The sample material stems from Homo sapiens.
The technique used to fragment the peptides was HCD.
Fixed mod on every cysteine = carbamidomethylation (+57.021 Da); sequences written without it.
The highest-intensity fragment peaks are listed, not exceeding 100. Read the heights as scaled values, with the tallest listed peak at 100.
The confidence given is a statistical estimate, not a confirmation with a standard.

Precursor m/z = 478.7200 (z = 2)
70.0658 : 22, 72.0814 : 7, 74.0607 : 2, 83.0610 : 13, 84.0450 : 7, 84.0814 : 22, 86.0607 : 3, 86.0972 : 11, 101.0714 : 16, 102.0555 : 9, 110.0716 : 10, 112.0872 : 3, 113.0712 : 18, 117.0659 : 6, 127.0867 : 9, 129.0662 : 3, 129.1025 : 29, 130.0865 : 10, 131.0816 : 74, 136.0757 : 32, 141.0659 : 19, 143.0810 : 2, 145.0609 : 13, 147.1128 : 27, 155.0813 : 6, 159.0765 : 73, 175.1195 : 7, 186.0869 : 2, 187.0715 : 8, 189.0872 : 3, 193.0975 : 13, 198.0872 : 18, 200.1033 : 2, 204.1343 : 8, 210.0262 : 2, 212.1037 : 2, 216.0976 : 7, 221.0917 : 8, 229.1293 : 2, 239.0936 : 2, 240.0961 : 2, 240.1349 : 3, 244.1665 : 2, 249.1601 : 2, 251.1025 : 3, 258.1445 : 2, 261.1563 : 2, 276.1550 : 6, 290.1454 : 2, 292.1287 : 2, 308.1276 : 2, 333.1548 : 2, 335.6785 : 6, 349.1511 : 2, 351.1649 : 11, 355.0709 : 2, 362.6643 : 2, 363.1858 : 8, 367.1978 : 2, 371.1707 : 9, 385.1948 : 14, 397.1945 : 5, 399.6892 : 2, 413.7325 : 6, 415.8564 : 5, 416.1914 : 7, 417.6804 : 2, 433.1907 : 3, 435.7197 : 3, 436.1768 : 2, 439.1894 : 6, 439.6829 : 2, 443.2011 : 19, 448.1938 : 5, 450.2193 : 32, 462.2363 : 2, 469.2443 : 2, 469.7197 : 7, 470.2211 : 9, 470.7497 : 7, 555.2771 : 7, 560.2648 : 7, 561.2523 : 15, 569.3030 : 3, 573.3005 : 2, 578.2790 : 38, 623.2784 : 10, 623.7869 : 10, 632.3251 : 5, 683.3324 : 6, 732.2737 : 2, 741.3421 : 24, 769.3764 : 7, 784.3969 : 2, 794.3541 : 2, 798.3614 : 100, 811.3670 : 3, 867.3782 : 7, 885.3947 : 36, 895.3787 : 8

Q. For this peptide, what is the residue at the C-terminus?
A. Lysine (K).

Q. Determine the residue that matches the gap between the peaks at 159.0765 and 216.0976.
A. A residue mass of 57.0215, that of glycine (G), matches the observed gap of 57.0211.

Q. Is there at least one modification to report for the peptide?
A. Yes, this peptide carries deamidation on Q8.

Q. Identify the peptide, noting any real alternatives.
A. ASGYQSSQ[Deamidated]K
Match confidence: very high, 99%

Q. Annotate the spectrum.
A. 84.0450 is imm. Q-NH3, 84.0814 is imm. K-NH3, 101.0714 is imm. Q, 117.0659 is internal SG-CO, 129.1025 is y1-H2O, 130.0865 is y1-NH3, 131.0816 is a2, 136.0757 is imm. Y, 141.0659 is b2-H2O, 145.0609 is internal SG, 147.1128 is y1, 159.0765 is b2, 193.0975 is internal GY-CO, 198.0872 is b3-H2O, 216.0976 is b3, 221.0917 is internal GY, 258.1445 is y2-H2O, 276.1550 is y2, 292.1287 is internal YQ, 349.1511 is internal GYQ, 362.6643 is y6-NH3²⁺, 363.1858 is y3, 371.1707 is y6²⁺, 399.6892 is y7²⁺, 433.1907 is y4-NH3, 443.2011 is y8²⁺, 450.2193 is y4, 560.2648 is y5-H2O, 561.2523 is y5-NH3, 578.2790 is y5, 741.3421 is y6, 798.3614 is y7, 867.3782 is y8-H2O, 885.3947 is y8

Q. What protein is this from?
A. Hepatoma-derived growth factor (HDGF, P51858), residues 97 to 105.